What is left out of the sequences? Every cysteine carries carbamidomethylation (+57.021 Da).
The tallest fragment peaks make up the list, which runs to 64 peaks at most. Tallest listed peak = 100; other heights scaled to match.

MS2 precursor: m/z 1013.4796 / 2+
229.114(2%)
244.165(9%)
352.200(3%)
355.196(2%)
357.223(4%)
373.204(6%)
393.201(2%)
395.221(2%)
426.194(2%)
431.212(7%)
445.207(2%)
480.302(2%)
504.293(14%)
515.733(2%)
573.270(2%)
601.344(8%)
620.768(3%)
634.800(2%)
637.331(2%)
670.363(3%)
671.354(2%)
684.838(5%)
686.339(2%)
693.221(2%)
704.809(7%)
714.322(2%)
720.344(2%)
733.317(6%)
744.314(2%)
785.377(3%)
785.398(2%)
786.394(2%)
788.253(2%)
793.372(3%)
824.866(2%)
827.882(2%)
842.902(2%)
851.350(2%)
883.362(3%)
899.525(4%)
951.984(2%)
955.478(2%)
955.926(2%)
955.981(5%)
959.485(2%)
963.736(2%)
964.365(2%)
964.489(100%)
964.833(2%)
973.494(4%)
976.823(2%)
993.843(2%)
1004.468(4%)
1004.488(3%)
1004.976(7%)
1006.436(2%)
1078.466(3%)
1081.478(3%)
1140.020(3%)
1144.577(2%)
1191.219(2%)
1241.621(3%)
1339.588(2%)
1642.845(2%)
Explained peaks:
ion	m/z
y_2	244.17
y_3-H2O	355.20
b_3	357.22
y_3	373.20
b_4	504.29
b_5	601.34
b_10(2+)	620.77
b_6-H3PO4	670.36
b_12-H2O(2+)	704.81
b_13-H2O(2+)	733.32
b_7-H3PO4	785.40
y_15-H3PO4(2+)	786.39
b_16-H3PO4(2+)	842.90
b_7	883.36
y_9	899.53
precursor-H3PO4(2+)	964.49
precursor-H2O(2+)	1004.47
precursor-NH3(2+)	1004.98
b_11-H3PO4	1241.62
b_11	1339.59
Peptide candidates:
  RVTFPS(+79.97)DEDIVSGAVEPK - 0.99
Modified residues: phosphorylation on S6; Molecular formula: C85H137N22O33P; Calculated monoisotopic mass: 2024.9456 Da; Share of listed intensity explained: 63%; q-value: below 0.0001; Source protein: Protein phosphatase 1 regulatory subunit 37 (PPP1R37, O75864); Protein positions: 45-62

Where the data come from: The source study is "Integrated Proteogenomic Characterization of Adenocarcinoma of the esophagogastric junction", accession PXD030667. Sample from Homo sapiens. For digestion, trypsin was used. What were the spectra measured on? autoflex.